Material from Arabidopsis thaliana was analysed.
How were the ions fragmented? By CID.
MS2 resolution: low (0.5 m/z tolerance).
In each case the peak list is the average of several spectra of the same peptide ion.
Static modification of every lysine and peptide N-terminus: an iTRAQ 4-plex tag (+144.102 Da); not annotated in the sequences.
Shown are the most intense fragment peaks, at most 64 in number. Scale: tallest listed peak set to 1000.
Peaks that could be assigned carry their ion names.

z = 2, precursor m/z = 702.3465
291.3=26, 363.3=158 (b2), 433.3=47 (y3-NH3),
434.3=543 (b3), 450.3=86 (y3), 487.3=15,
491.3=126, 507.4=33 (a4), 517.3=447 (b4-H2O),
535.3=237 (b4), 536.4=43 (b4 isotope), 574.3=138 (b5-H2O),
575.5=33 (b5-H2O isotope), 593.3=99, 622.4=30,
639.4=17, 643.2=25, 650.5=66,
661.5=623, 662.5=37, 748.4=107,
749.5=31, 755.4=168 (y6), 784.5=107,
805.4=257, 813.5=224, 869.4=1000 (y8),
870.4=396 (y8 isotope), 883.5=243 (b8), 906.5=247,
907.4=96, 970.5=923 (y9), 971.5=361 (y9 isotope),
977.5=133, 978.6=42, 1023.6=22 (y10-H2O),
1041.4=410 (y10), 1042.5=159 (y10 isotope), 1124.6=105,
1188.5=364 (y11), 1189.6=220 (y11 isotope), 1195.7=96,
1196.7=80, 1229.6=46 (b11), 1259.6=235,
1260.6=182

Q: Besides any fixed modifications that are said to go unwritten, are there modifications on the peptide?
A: Yep: oxidation on M10.

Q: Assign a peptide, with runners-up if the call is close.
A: AFATGGYAAM[Oxidation]QR
Probability: 99%

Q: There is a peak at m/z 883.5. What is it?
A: Assignment for m/z 883.5: b8, i.e. the first 8 residues (AFATGGYA), charge 1+.